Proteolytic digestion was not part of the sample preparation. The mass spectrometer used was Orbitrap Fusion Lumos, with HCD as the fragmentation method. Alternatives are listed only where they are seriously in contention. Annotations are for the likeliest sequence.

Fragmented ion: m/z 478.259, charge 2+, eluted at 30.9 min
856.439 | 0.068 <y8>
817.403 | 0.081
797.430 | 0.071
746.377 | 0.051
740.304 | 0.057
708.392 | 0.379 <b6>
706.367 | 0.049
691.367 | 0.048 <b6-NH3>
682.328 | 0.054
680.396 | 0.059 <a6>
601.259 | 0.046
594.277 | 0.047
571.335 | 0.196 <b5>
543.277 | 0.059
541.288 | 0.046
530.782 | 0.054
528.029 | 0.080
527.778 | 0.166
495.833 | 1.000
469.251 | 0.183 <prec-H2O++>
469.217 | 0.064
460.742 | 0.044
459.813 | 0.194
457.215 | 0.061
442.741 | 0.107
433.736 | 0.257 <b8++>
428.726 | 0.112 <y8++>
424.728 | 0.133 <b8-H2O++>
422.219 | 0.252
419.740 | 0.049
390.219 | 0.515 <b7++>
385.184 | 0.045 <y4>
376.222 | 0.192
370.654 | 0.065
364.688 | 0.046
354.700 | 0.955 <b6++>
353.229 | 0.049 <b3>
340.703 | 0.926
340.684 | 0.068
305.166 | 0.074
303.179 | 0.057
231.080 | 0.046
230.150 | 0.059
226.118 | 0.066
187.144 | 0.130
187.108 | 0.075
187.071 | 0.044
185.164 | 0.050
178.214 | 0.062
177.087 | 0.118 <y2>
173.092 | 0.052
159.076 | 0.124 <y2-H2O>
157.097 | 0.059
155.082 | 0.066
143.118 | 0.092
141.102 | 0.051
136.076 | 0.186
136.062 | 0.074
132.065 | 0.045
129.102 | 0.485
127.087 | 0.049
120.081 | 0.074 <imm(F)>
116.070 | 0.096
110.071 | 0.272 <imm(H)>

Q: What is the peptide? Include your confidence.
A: VPRAFHASA
Conf.: 0.99
Alternative assignments: none in contention

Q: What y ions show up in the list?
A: y2, y4 and y8.

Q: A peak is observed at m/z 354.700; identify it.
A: At m/z 354.700 the ion is b6++, which denotes the first 6 residues (VPRAFH), charge 2+.

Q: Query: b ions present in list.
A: b3, b5, b6, b7 and b8.

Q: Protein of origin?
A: Ubiquinone biosynthesis protein COQ9, mitochondrial (COQ9, O75208), residues 33 to 41.